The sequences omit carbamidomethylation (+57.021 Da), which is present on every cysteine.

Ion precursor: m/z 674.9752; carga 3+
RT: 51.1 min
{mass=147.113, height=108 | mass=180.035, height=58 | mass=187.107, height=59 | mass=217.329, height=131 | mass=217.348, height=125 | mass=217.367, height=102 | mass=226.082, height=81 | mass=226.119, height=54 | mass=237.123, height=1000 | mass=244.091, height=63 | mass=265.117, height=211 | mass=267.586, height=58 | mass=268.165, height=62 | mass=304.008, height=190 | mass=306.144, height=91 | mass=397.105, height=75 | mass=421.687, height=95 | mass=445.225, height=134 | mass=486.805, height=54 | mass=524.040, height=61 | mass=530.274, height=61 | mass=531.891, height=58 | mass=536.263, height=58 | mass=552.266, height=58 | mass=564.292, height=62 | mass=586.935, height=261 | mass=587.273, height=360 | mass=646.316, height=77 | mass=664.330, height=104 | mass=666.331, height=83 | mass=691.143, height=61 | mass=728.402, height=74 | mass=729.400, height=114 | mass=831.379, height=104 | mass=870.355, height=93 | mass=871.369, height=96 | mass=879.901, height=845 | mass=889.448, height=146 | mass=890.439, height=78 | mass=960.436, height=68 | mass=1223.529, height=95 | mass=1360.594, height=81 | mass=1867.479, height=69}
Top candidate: TYPGLMHSSCPQEMSAVK [probable, 90%]
Mods: only the fixed ones
Formula: C85H135N23O28S3
Mass error: +1.4 ppm
Intensity explained: 63%
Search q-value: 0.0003
Taxon: Danio rerio
Order not shown by the fragments: T1-Y2, G4-M6, S8-C10, P11-Q12, E13-V17
Peaks accounted for: 147.113 -> y1, 226.119 -> int(PQ), 237.123 -> a2, 265.117 -> b2, 268.165 -> int(PGL), 445.225 -> y8++, 536.263 -> int(PGLMH), 586.935 -> y16+++, 587.273 -> y16+++ iso1, 646.316 -> y6-H2O, 664.330 -> y6, 831.379 -> y15++, 879.901 -> y16++, 889.448 -> y8, 1223.529 -> y11, 1360.594 -> y12

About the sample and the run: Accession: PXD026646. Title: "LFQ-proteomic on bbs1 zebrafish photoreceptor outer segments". organism=Danio rerio. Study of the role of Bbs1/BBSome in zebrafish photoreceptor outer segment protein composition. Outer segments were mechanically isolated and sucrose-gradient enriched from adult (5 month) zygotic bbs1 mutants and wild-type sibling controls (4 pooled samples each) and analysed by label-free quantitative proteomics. The sample: material: photoreceptor outer segments (retina); genotype: bbs1 knockout; time: adult, 5 months; extract: sucrose gradient enriched outer segments. Proteins were digested with trypsin. Instrument used: Q Exactive HF. Fragmentation used: HCD.